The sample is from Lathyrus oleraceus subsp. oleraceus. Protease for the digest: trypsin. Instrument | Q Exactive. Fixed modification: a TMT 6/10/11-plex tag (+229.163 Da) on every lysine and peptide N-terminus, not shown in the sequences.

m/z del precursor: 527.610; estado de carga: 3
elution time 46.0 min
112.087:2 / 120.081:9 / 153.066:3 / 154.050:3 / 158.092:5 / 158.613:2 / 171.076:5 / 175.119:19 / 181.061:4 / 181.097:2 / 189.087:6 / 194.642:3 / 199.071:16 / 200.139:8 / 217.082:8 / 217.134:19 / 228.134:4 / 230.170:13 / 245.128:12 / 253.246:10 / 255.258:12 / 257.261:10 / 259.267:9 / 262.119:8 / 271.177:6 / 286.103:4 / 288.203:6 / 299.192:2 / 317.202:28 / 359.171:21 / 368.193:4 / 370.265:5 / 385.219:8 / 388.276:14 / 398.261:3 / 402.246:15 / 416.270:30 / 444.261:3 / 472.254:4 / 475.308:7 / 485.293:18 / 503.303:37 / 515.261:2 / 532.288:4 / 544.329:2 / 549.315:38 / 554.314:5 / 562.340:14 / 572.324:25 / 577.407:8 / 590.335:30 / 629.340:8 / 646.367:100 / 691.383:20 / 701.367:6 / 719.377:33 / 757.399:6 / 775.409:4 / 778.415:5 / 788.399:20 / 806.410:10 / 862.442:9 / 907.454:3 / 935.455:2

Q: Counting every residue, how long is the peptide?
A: Its length is 12 residues.

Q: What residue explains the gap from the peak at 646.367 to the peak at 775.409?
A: Here the gap is 129.042, a match for glutamate (E) with its residue mass of 129.043.

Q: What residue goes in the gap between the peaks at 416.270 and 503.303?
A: The two peaks differ by 87.033; this matches serine (S), residue mass 87.032.

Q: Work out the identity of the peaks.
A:
| m/z | ion |
|---|---|
| 175.119 | y1 |
| 288.203 | y2 |
| 402.246 | y3 |
| 549.315 | y4 |
| 646.367 | y5 |
| 775.409 | y6 |
| 862.442 | y7 |
| 317.202 | b1 |
| 416.270 | b2 |
| 503.303 | b3 |
| 590.335 | b4 |
| 719.377 | b5 |
| 806.410 | b6 |
| 935.455 | b7 |
| 158.092 | y1-NH3 |
| 271.177 | y2-NH3 |
| 385.219 | y3-NH3 |
| 532.288 | y4-NH3 |
| 629.340 | y5-NH3 |
| 757.399 | y6-H2O |
| 398.261 | b2-H2O |
| 485.293 | b3-H2O |
| 572.324 | b4-H2O |
| 701.367 | b5-H2O |
| 788.399 | b6-H2O |
| 388.276 | a2 |
| 475.308 | a3 |
| 562.340 | a4 |
| 691.383 | a5 |
| 778.415 | a6 |
| 907.454 | a7 |
| 189.087 | internal SE-CO |
| 199.071 | internal SE-H2O |
| 200.139 | internal NL-CO |
| 217.082 | internal SE |
| 217.134 | internal PF-CO |
| 228.134 | internal NL |
| 245.128 | internal PF |
| 262.119 | internal FN |
| 359.171 | internal PFN |
| 472.254 | internal PFNL |
| 112.087 | imm. R-NH3 |
| 120.081 | imm. F |
| 230.170 | tag ion |

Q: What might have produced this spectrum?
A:
1. SVSSESEPFNLR - 99%

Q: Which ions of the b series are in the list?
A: b1, b2, b3, b4, b5, b6 and b7.

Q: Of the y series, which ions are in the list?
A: y1, y2, y3, y4, y5, y6 and y7.

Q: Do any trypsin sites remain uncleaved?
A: It has none.

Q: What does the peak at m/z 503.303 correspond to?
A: The peak at m/z 503.303 comes from b3, that is, the first 3 residues (SVS), charge 1+.